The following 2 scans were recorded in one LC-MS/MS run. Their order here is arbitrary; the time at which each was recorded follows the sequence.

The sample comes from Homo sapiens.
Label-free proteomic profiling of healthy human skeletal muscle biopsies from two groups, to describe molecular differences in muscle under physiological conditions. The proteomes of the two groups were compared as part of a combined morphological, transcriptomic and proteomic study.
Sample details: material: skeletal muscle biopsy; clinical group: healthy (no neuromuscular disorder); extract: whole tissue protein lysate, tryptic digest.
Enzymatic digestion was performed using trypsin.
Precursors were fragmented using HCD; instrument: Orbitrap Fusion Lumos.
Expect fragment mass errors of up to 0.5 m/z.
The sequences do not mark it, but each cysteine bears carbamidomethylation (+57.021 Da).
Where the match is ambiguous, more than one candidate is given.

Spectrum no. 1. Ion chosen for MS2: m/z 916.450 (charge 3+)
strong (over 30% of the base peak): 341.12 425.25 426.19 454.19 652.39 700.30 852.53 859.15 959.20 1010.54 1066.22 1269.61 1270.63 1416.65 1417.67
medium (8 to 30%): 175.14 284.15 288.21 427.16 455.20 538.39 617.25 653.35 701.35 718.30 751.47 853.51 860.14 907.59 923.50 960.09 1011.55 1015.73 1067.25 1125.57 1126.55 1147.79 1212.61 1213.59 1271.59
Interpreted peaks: 175.14 [y1], 284.15 [b3], 288.21 [y2], 341.12 [b4], 425.25 [y3], 426.19 [a5], 454.19 [b5], 455.20 [b5 13C], 538.39 [y4], 617.25 [b6], 652.39 [y5], 653.35 [y5 13C], 700.30 [b7-H2O], 701.35 [b7-H2O 13C], 718.30 [b7], 751.47 [y6], 852.53 [y7], 853.51 [y7 13C], 859.15 [y16++], 923.50 [y8], 959.20 [y18++], 1010.54 [y9], 1011.55 [y9 13C], 1015.73 [y19++], 1066.22 [y20++], 1125.57 [y10], 1126.55 [y10 13C], 1147.79 [y21++], 1212.61 [y11], 1213.59 [y11 13C], 1269.61 [y12], 1270.63 [y12 13C], 1416.65 [y13], 1417.67 [y13 13C]
Interpretation: (-17.03)-QDGGLYTLSLGNEFGSDSATVNIHIR, almost certain, 99%
tR = 85.0 min

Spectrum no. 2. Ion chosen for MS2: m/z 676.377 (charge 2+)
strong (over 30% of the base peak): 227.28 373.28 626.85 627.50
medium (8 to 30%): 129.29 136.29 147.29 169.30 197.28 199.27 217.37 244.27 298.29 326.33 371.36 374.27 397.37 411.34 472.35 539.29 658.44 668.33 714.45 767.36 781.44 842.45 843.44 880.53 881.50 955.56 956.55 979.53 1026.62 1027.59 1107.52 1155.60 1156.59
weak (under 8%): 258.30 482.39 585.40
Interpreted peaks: 147.29 [y1], 169.30 [a2], 197.28 [b2], 258.30 [y2-H2O], 298.29 [a3], 326.33 [b3], 373.28 [y3], 374.27 [y3 13C], 397.37 [b4], 472.35 [y4], 482.39 [a5], 585.40 [y5], 626.85 [y11++], 714.45 [y6], 767.36 [b7], 842.45 [y7], 843.44 [y7 13C], 880.53 [b8], 881.50 [b8 13C], 955.56 [y8], 956.55 [y8 13C], 979.53 [b9], 1026.62 [y9], 1027.59 [y9 13C], 1155.60 [y10], 1156.59 [y10 13C]
Interpretation: VPEALQEIVPEK, almost certain, 99%
tR = 51.2 min